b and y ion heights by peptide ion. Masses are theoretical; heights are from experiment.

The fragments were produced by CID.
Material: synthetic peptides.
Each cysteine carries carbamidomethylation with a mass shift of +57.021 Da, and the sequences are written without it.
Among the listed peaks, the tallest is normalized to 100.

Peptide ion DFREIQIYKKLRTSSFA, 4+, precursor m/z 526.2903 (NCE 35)
210.106:1 [b3++]
237.123:8 [y2+]
263.103:5 [b2+]
274.627:3 [b4++]
324.155:2 [y3+]
331.169:7 [b5++]
346.542:2 [y9+++]
391.214:3 [y7++]
398.549:7 [b9+++]
400.896:5 [y10+++]
411.187:6 [y4+]
419.204:3 [b3+]
438.591:25 [y11+++]
441.247:8 [b10+++]
451.740:10 [b7++]
455.261:9 [y8++]
481.277:27 [y12+++]
512.235:26 [y5+]
518.972:3 [y13+++]
519.309:3 [y9++]
533.272:4 [b8++]
548.246:24 [b4+]
564.658:4 [b13+++]
593.669:13 [b14+++]
597.319:6 [b9++]
600.840:61 [y10++]
614.019:31 [y15+++]
657.382:100 [y11++]
661.330:33 [b5+]
661.367:33 [b10++]
663.042:70 [y16+++]
668.336:25 [y6+]
721.412:51 [y12++]
781.420:5 [y7+]
789.389:18 [b6+]
795.959:2 [b12++]
842.475:1 [y14++]
846.483:1 [b13++]
902.473:5 [b7+]
909.515:4 [y8+]
920.526:4 [y15++]
933.515:1 [b15++]
994.060:1 [y16++]
1037.610:1 [y9+]
1065.536:3 [b8+]
1193.631:1 [b9+]
1200.674:1 [y10+]

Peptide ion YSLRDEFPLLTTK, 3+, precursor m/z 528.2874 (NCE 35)
175.108:1 [y3++]
231.650:1 [y4++]
248.160:1 [y2+]
251.103:5 [b2+]
260.648:1 [b4++]
288.192:1 [y5++]
318.161:1 [b5++]
336.718:100 [y6++]
349.208:5 [y3+]
364.187:1 [b3+]
382.682:5 [b6++]
410.252:8 [y7++]
456.217:32 [b7++]
462.292:16 [y4+]
474.774:1 [y8++]
504.743:9 [b8++]
520.288:2 [b4+]
532.287:1 [y9++]
561.285:8 [b9++]
575.376:14 [y5+]
610.338:4 [y10++]
617.827:3 [b10++]
635.315:2 [b5+]
666.880:22 [y11++]
668.351:2 [b11++]
672.429:99 [y6+]
710.396:24 [y12++]
764.357:12 [b6+]
819.497:4 [y7+]
911.426:38 [b7+]
948.540:1 [y8+]
1063.567:1 [y9+]
1121.563:1 [b9+]
1234.647:1 [b10+]

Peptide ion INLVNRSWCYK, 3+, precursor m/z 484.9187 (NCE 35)
147.113:1 [y1+]
228.134:21 [b2+]
310.176:1 [y2+]
328.647:1 [y4++]
341.218:7 [b3+]
355.719:2 [b6++]
372.163:2 [y5++]
399.235:2 [b7++]
440.287:1 [b4+]
450.213:3 [y6++]
492.275:1 [b8++]
507.235:27 [y7++]
554.330:1 [b5+]
556.769:34 [y8++]
613.311:100 [y9++]
653.822:1 [b10++]
656.286:1 [y4+]
670.332:50 [y10++]
710.431:1 [b6+]
743.318:1 [y5+]
797.463:1 [b7+]
899.419:1 [y6+]
1013.462:1 [y7+]

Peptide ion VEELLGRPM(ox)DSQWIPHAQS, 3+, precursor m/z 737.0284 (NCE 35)
229.118:16 [b2+]
234.108:1 [y2+]
270.132:1 [y5++]
305.146:1 [y3+]
326.674:2 [y6++]
358.161:24 [b3+]
399.229:2 [b7++]
419.714:3 [y7++]
442.204:4 [y4+]
447.756:1 [b8++]
471.245:30 [b4+]
483.743:4 [y8++]
521.273:9 [b9++]
539.257:100 [y5+]
578.787:7 [b10++]
584.329:65 [b5+]
584.773:65 [y10++]
622.303:16 [b11++]
641.350:8 [b6+]
652.341:38 [y6+]
658.290:1 [y11++]
686.332:71 [b12++]
779.372:46 [b13++]
784.867:37 [y13++]
797.452:52 [b7+]
838.421:75 [y7+]
884.440:5 [b15++]
894.504:3 [b8+]
966.479:8 [y8+]
1041.540:3 [b9+]
1053.511:9 [y9+]
1156.567:3 [b10+]
1168.538:2 [y10+]
1243.599:3 [b11+]
1315.574:1 [y11+]
1371.657:3 [b12+]
1412.626:2 [y12+]
1557.737:1 [b13+]
1670.821:1 [b14+]

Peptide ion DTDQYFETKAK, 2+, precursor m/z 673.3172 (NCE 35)
217.082:4 [b2+]
218.150:6 [y2+]
332.109:4 [b3+]
346.245:7 [y3+]
362.205:1 [y6++]
447.293:27 [y4+]
460.167:13 [b4+]
507.766:41 [y8++]
565.280:52 [y9++]
576.335:24 [y5+]
600.264:1 [b10++]
615.804:100 [y10++]
623.231:22 [b5+]
723.404:66 [y6+]
770.299:9 [b6+]
886.467:64 [y7+]
899.342:10 [b7+]
1000.389:7 [b8+]
1014.525:18 [y8+]
1128.484:4 [b9+]
1129.552:16 [y9+]
1199.521:17 [b10+]
1230.600:1 [y10+]

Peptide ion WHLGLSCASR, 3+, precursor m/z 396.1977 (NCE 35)
167.098:1 [y3++]
175.119:4 [y1+]
219.118:6 [b3++]
247.113:37 [y4++]
262.151:26 [y2+]
290.629:50 [y5++]
304.171:7 [b5++]
324.146:12 [b2+]
333.188:100 [y3+]
347.687:55 [b6++]
375.682:2 [y7++]
427.703:66 [b7++]
432.224:7 [y8++]
437.230:4 [b3+]
463.221:13 [b8++]
493.219:52 [y4+]
494.251:15 [b4+]
500.753:1 [y9++]
580.251:9 [y5+]
607.335:23 [b5+]
694.367:13 [b6+]
750.356:1 [y7+]
854.398:2 [b7+]

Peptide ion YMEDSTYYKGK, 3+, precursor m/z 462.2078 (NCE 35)
147.113:1 [y1+]
166.618:1 [y3++]
204.134:1 [y2+]
248.150:1 [y4++]
295.111:11 [b2+]
329.682:2 [y5++]
332.229:2 [y3+]
380.205:1 [y6++]
423.721:10 [y7++]
424.154:10 [b3+]
481.235:5 [y8++]
495.293:4 [y4+]
539.181:2 [b4+]
545.756:100 [y9++]
591.245:1 [b9++]
611.276:24 [y10++]
619.755:1 [b10++]
626.213:1 [b5+]
658.356:3 [y5+]
727.260:1 [b6+]
759.404:1 [y6+]
846.436:1 [y7+]
890.324:1 [b7+]
961.463:1 [y8+]
1090.505:1 [y9+]

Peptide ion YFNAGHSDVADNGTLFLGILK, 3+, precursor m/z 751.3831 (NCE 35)
260.197:29 [y2+]
272.197:3 [y5++]
311.139:7 [b2+]
373.281:5 [y3+]
389.169:2 [b7++]
402.273:5 [y7++]
425.182:8 [b3+]
430.302:32 [y4+]
446.683:9 [b8++]
452.797:9 [y8++]
481.308:2 [y9++]
496.217:13 [b9++]
496.219:13 [b4+]
531.736:20 [b10++]
538.329:10 [y10++]
543.386:28 [y5+]
553.241:7 [b5+]
589.249:42 [b11++]
595.843:11 [y11++]
631.361:18 [y12++]
646.271:43 [b12++]
674.781:33 [b13++]
690.299:100 [b6+]
690.455:100 [y6+]
725.305:79 [b14++]
777.331:3 [b7+]
781.847:33 [b15++]
781.925:33 [y15++]
803.539:88 [y7+]
850.454:3 [y16++]
855.381:29 [b16++]
892.358:12 [b8+]
904.587:38 [y8+]
914.484:17 [y18++]
940.434:9 [b18++]
961.608:35 [y9+]
971.505:26 [y19++]
991.427:29 [b9+]
996.976:42 [b19++]
1045.039:26 [y20++]
1053.518:21 [b20++]
1062.464:27 [b10+]
1075.651:14 [y10+]
1177.491:30 [b11+]
1190.678:7 [y11+]
1261.715:2 [y12+]
1291.534:5 [b12+]
1348.555:2 [b13+]

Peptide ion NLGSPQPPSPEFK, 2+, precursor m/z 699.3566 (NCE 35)
228.134:11 [b2+]
285.156:6 [b3+]
294.181:3 [y2+]
372.188:23 [b4+]
401.211:1 [y7++]
423.224:1 [y3+]
465.240:1 [y8++]
469.241:2 [b5+]
513.766:22 [y9++]
520.277:18 [y4+]
557.282:6 [y10++]
585.793:12 [y11++]
597.299:31 [b6+]
607.309:1 [y5+]
642.335:8 [y12++]
704.361:2 [y6+]
791.405:1 [b8+]
801.414:92 [y7+]
878.437:11 [b9+]
929.473:3 [y8+]
975.489:1 [b10+]
1026.526:100 [y9+]
1104.532:6 [b11+]
1113.557:10 [y10+]
1170.579:36 [y11+]
1251.600:6 [b12+]
1283.663:1 [y12+]